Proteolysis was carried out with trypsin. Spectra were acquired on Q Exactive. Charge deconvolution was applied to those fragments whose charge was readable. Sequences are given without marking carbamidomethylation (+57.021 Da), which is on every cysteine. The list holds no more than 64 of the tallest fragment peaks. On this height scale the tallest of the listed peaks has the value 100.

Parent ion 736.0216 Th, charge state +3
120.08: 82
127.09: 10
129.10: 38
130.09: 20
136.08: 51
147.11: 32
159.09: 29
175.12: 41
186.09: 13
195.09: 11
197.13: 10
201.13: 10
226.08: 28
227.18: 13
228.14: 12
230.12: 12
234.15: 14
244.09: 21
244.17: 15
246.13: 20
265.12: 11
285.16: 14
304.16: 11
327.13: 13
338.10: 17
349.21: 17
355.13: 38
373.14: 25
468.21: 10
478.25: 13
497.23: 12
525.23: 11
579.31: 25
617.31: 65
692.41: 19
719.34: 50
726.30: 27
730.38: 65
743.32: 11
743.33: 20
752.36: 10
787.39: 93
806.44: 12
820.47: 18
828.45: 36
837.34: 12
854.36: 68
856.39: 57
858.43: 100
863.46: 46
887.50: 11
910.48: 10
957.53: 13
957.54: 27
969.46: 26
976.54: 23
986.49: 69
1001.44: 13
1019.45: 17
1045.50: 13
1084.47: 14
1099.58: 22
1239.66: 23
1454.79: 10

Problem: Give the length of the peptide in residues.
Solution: Its length is 19 residues.

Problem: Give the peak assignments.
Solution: 120.08 (immonium F) | 129.10 (y1-H2O) | 130.09 (y1-NH3) | 147.11 (y1) | 246.13 (a2) | 285.16 (internal-LGN) | 349.21 (y3) | 478.25 (y4) | 525.23 (b4) | 579.31 (y5) | 726.30 (b6) | 806.44 (y7) | 837.34 (b7-NH3) | 854.36 (b7) | 863.46 (y8) | 976.54 (y9) | 1001.44 (b8) | 1084.47 (b9-H2O)

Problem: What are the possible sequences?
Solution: CLNHSNQFTQLGNITETTK (firm)

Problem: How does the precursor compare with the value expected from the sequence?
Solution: The m/z should be 736.0234 in theory, so the error is -2.5 ppm.